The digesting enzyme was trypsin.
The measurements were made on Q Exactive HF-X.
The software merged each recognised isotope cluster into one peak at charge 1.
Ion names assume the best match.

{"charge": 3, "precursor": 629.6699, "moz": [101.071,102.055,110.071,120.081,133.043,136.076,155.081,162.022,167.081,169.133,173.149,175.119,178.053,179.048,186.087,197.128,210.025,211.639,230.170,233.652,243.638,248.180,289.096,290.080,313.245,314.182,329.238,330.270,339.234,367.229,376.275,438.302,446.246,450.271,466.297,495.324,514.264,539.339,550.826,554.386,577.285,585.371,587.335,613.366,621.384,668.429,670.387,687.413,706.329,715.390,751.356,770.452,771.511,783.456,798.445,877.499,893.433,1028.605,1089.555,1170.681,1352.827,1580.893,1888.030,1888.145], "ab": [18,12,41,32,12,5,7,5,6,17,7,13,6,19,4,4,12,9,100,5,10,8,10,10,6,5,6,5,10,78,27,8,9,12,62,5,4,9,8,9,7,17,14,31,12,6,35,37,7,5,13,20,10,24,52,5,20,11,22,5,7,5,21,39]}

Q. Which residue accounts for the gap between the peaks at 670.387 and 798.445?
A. Here the gap is 128.058, a match for glutamine (Q) with its residue mass of 128.059.

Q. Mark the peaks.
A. y1 (179.048); y5 (893.433); y7 (1089.555); b1 (367.229); b2 (466.297); b2 2+ (233.652); b3 (613.366); b4 (670.387); b5 (798.445); b10 (1580.893); y2-H2O (289.096); y2-NH3 (290.080); a1 (339.234); a2 (438.302); a3 (585.371); a5 (770.452); internal PV-CO (169.133); internal GQ (186.087); internal PV (197.128); internal PVK[+229.1629] (554.386); internal K[+229.1629]ND (587.335); internal PVK[+229.1629]N (668.429); internal K[+229.1629]NDQ (715.390); internal PVK[+229.1629]ND (783.456); immonium Q (101.071); immonium H (110.071); immonium F (120.081); immonium C(cam) (133.043); intact tag (230.170)

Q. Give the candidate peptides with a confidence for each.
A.
* [+229.1629]-HVFGQPVK[+229.1629]NDQC[+57.0215] (0.99)

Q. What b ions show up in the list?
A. b1, b2, b3, b4, b5 and b10.

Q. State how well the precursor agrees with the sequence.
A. The error is +0.2 ppm relative to the theoretical m/z of 629.6698.

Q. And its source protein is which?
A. Coronin-1B (CORO1B, Q9BR76), residues 14 to 25.